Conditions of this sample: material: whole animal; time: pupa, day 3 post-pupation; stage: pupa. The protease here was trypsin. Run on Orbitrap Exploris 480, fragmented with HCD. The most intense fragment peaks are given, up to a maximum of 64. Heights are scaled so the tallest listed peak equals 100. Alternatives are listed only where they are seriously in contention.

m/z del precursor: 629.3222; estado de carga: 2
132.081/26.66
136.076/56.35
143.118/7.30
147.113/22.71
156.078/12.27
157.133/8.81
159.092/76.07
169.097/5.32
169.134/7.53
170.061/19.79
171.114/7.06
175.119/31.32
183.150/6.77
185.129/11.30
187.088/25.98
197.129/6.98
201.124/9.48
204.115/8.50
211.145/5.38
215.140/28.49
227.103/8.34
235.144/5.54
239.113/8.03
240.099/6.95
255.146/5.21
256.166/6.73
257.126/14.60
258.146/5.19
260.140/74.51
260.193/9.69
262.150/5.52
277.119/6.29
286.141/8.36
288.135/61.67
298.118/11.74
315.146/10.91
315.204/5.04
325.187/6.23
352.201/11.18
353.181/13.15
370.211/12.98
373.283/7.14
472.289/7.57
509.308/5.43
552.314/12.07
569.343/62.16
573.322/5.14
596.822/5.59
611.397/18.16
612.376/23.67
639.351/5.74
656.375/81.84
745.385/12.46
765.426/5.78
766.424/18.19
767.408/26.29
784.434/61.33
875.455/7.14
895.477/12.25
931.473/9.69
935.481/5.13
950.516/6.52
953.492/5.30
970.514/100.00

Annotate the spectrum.
175.119 = y1+, 262.150 = y2+, 472.289 = y4+, 569.343 = y5+, 656.375 = y6+, 784.434 = y7+, 970.514 = y8+, 288.135 = b2+, 552.314 = y5-NH3+, 639.351 = y6-NH3+, 766.424 = y7-H2O+, 767.408 = y7-NH3+, 953.492 = y8-NH3+, 260.140 = a2+, 183.150 = internal-PL-CO, 201.124 = internal-LS, 211.145 = internal-PL, 315.146 = internal-WQ, 159.092 = immonium W

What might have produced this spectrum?
- TWWQSPPLSR: 99%

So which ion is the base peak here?
The signal at m/z 970.514 is annotated y8+: the last 8 residues (WQSPPLSR), charge 1+.

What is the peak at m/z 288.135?
The identity of the m/z 288.135 peak is b2+: the first 2 residues (TW), charge 1+.

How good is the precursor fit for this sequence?
Theoretical m/z 629.3224; mass error -0.3 ppm.